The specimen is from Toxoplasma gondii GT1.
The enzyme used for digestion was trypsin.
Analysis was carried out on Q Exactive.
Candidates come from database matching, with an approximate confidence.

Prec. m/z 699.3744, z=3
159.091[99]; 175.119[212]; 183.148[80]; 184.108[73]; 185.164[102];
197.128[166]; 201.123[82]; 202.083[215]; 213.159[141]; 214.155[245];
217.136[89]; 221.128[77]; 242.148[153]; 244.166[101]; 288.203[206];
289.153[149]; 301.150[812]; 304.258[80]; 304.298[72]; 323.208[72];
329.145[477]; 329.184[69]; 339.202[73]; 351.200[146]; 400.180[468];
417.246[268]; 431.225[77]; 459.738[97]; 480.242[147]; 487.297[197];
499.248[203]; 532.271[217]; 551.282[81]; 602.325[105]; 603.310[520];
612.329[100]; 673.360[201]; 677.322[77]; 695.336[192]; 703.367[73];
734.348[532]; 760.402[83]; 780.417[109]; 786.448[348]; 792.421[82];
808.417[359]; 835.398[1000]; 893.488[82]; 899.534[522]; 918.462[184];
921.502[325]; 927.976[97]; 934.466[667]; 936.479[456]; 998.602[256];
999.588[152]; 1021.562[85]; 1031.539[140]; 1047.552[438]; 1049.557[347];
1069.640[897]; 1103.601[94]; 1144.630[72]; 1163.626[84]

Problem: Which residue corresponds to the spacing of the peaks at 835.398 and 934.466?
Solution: The gap is 99.068, which matches valine (V), residue mass 99.068.

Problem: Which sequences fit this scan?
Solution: QLPPGVEASGILVTMADELR (very high, 99%)

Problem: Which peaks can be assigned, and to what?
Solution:
mz,ion
175.119,y1
185.164,internal LV-28
201.123,internal VT
213.159,internal LV
214.155,a2
242.148,b2
288.203,y2
329.184,internal ASGI
339.202,b3
351.200,internal PPGV
417.246,y3
480.242,internal PPGVE
532.271,y4
551.282,internal PPGVEA
603.310,y5
703.367,b7-18
734.348,y6
792.421,b8
835.398,y7
918.462,b10-18
927.976,y18^2
934.466,y8
936.479,b10
1021.562,a11
1031.539,b11-18
1047.552,y9
1049.557,b11
1144.630,b12-18

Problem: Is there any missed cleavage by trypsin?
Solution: Missed cleavages: none.

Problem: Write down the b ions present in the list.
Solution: b2, b3, b8, b10 and b11.

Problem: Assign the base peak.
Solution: m/z: 835.398 | Ion: y7 | Description: the last 7 residues (TMADELR), charge 1+